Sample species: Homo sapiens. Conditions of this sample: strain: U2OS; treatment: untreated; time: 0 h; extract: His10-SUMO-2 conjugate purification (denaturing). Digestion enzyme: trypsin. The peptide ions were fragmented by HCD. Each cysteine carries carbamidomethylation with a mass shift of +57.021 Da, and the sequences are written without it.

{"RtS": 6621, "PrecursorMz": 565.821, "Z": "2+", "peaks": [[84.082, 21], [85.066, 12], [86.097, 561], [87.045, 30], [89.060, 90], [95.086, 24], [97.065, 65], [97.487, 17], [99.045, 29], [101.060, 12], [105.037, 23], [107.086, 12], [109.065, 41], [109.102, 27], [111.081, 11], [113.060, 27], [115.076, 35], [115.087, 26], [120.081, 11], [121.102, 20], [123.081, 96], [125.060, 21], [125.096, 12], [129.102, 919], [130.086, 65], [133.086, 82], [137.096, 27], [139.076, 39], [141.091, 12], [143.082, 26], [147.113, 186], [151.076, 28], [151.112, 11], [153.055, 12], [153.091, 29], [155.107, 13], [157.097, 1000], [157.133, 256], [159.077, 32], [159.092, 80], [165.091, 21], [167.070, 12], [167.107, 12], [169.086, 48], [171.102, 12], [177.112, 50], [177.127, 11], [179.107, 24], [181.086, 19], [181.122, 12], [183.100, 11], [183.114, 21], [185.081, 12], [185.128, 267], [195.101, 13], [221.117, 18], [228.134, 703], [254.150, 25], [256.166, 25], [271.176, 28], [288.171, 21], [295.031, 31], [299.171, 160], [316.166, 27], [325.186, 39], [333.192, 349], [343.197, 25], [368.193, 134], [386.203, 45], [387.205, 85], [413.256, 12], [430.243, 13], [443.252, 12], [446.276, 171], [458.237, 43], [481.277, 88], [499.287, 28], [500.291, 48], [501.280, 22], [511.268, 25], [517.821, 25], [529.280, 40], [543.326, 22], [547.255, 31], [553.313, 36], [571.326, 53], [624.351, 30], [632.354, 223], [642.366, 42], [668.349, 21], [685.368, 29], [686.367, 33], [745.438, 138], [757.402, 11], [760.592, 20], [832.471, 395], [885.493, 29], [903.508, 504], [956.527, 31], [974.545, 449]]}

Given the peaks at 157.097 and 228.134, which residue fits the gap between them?
Delta = 71.037; match: alanine (A) (residue mass 71.037).

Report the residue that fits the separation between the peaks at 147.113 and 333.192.
That is a gap of 186.079, so it matches tryptophan (W) (residue mass 186.079).

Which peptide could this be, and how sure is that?
  (carb)-LAASLWLWK (0.99)

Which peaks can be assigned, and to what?
84.082 Imm-K-NH3; 86.097 Imm-L/I; 115.087 int. AA-CO; 129.102 a1; 130.086 y1-NH3; 143.082 int. AA; 147.113 y1; 157.097 b1; 159.077 int. AS; 159.092 Imm-W; 228.134 b2; 271.176 a3; 299.171 b3; 316.166 y2-NH3; 333.192 y2; 343.197 int. AASL; 368.193 b4-H2O; 386.203 b4; 387.205 int. SLW; 413.256 int. LWL; 443.252 y7-H2O++; 446.276 y3; 458.237 int. ASLW; 481.277 b5-H2O; 499.287 b5; 632.354 y4; 685.368 b6; 745.438 y5; 832.471 y6; 885.493 y7-H2O; 903.508 y7; 956.527 y8-H2O; 974.545 y8

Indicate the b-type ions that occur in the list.
b1, b2, b3, b4, b5 and b6.

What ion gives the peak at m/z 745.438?
The ion at m/z 745.438 is y5, corresponding to the last 5 residues (LWLWK), charge 1+.

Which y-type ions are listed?
y1, y2, y3, y4, y5, y6, y7 and y8.